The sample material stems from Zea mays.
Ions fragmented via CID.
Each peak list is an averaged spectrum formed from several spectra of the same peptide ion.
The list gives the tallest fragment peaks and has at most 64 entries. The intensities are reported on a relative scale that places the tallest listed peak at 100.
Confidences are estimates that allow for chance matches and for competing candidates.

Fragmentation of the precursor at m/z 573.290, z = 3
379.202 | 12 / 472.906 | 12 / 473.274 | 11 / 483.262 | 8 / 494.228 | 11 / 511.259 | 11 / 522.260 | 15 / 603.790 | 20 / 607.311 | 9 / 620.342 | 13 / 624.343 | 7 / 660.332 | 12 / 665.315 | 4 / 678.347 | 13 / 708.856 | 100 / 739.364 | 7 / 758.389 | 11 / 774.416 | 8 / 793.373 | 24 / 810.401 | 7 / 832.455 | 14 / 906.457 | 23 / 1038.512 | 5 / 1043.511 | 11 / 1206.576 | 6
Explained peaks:
379.202 y3 +FGR
494.228 y4 +D
607.311 y5 +I
678.347 y6 +A
793.373 y7 +D
906.457 y8 +L
1043.511 y9 +H
522.260 y9^2
1206.576 y10 +Y
603.790 y10^2
660.332 y11^2 +L
708.856 y12^2 +P
472.906 y12^3
758.389 y13^2 +V
473.274 int. VPLY
511.259 int. PLYH
624.343 int. PLYHL
739.364 int. PLYHLD
Putative peptide: SDVPLYHLDAIDFGR
ID confidence: confident, 99%
Lower-ranked matches: none in contention
Calculated monoisotopic mass: 1716.8471 Da | Backbone bonds with an ion: 11 of 14 | Order not fixed by the main ion series: S1-D2, F13-R15